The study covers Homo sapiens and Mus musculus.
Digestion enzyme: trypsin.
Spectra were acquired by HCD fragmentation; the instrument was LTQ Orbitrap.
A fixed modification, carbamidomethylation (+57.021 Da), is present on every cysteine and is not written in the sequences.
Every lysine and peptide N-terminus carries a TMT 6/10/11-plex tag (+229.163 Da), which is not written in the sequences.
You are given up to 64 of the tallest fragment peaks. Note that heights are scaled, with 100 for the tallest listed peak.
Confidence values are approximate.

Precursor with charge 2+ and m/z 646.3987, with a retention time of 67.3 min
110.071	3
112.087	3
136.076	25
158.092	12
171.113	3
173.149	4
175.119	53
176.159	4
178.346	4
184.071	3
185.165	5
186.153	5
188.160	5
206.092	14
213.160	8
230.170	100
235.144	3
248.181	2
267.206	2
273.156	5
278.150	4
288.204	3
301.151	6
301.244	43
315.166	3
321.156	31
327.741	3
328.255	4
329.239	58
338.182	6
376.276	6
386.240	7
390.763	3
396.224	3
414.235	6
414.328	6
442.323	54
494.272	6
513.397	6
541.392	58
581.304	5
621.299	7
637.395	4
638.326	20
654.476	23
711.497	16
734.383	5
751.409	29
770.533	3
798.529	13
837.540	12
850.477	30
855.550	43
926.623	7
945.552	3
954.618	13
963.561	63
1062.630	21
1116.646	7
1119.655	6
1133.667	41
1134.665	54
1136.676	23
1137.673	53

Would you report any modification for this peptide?
No modification to report.

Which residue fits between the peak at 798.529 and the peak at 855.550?
Observed difference: 57.021. Matching residue: glycine (G). Residue mass: 57.021.

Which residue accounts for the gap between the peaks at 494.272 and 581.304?
That is a gap of 87.032, so it matches serine (S) (residue mass 87.032).

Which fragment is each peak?
230.170 -> tag ion | 963.561 -> y9 | 329.239 -> b1 | 541.392 -> b3 | 442.323 -> b2 | 175.119 -> y1 | 301.244 -> a1 | 855.550 -> b7 | 321.156 -> y2-NH3 | 850.477 -> y8 | 751.409 -> y7 | 136.076 -> imm Y | 654.476 -> b4 | 638.326 -> y6 | 711.497 -> b5 | 954.618 -> b8 | 798.529 -> b6 | 837.540 -> b7-H2O | 158.092 -> y1-NH3 | 213.160 -> int. LV | 926.623 -> a8 | 621.299 -> y6-NH3 | 513.397 -> a3 | 338.182 -> y2 | 414.328 -> a2 | 301.151 -> int. GSGV | 494.272 -> y4 | 185.165 -> int. LV-CO | 734.383 -> y7-NH3 | 581.304 -> y5 | 637.395 -> prec-H2O++ | 770.533 -> a6 | 945.552 -> y9-H2O | 112.087 -> imm R-NH3 | 171.113 -> int. LG | 315.166 -> int. LGSG

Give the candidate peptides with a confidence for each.
VLVLGSGVYR
Conf.: 0.99

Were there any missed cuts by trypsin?
No, none.

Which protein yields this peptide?
Multifunctional protein CAD (CAD, P27708, Homo sapiens), residues 935 to 944; the same sequence is also encoded elsewhere (other genes: 1).

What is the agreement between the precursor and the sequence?
Taking 646.4004 as the calculated m/z, the error equals -2.6 ppm.

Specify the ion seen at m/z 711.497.
At m/z 711.497: b5, corresponding to the first 5 residues (VLVLG), charge 1+.